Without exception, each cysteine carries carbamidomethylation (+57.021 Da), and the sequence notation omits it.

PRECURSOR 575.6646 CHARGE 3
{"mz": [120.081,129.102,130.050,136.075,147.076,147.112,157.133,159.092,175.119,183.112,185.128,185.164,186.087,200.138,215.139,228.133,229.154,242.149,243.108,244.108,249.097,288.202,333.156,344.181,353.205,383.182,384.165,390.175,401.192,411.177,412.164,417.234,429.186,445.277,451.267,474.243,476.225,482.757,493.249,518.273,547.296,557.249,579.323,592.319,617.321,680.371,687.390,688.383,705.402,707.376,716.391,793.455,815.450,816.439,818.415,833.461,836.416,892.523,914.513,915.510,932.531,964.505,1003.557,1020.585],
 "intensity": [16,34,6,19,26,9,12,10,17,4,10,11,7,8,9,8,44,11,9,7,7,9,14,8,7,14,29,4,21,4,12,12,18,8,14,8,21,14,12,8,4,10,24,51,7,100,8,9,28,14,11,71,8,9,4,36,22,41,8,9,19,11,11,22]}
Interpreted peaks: 175.119 y1, 288.202 y2, 451.267 y3, 579.323 y4, 680.371 y5, 793.455 y6, 892.523 y7, 1020.585 y8, 493.249 b4, 592.319 b5, 705.402 b6, 353.205 b6++, 833.461 b7, 417.234 b7++, 932.531 b8, 1003.557 y8-NH3, 249.097 b2-NH3, 476.225 b4-NH3, 687.390 b6-H2O, 815.450 b7-H2O, 816.439 b7-NH3, 914.513 b8-H2O, 915.510 b8-NH3, 200.138 LN-CO internal, 215.139 IT internal, 228.133 LN internal, 242.149 LQ internal, 136.075 immonium Y
What it could be:
- QHLNVLQVITQYLR [99%]
Mods: none; Molecular formula: C78H129N23O21; Error: -0.8 ppm; Cleavages seen: 10 of 13

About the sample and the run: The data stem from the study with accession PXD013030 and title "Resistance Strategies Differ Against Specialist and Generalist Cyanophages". Recorded for this sample: organism: Synechococcus; treatment: cyanophage infection. Digestion: trypsin. How were the spectra acquired? On Q Exactive, using HCD.